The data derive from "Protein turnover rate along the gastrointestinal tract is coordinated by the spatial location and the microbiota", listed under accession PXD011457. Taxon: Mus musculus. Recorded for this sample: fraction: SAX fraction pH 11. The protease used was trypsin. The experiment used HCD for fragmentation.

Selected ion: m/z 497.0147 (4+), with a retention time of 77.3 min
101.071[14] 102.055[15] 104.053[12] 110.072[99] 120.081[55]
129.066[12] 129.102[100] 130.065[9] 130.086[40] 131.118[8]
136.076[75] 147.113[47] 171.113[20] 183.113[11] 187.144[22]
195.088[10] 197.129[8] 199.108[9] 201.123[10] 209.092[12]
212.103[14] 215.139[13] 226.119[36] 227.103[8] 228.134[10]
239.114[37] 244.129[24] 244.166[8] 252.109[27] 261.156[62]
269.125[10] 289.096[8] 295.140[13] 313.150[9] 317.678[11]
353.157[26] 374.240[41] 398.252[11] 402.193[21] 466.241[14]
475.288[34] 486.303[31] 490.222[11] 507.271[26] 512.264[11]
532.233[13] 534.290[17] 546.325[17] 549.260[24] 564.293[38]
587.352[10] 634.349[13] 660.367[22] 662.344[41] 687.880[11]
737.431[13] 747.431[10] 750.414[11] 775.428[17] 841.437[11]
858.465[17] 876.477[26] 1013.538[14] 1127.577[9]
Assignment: NMRFLITHNPTNATLNK 0.99
Modified residues: none
Molecular formula: C86H141N27O25S
Mass error: -0.8 ppm
Assignments: 129.102 y(1)-H2O; 110.072 immonium H; 261.156 y(2); 120.081 immonium F; 147.113 y(1); 662.344 b(5); 374.240 y(3); 130.086 y(1)-NH3; 564.293 b(9)^2; 239.114 internal-TH; 475.288 y(4); 252.109 internal-HN; 507.271 b(8)^2; 353.157 internal-THN; 876.477 b(7); 244.129 y(2)-NH3; 549.260 b(4); 187.144 internal-IT-CO; 660.367 y(6); 402.193 b(3); 171.113 internal-PT-CO; 775.428 b(6); 546.325 y(5); 858.465 y(8); 212.103 internal-NP; 1013.538 b(8); 466.241 internal-ITHN; 634.349 a(5); 295.140 internal-NPT-H2O; 532.233 b(4)-NH3; 215.139 internal-IT; 104.053 immonium M; 841.437 y(8)-NH3; 228.134 internal-LN; 747.431 a(6); 199.108 internal-PT; 313.150 internal-NPT; 1127.577 b(9); 197.129 internal-IT-H2O
Probable second peptide in the scan: LQRLPEYTPRTL, 3+, precursor 496.28. Ions: 398.252 b(3); 486.303 y(4); 587.352 y(5); 737.431 b(6); 750.414 y(6)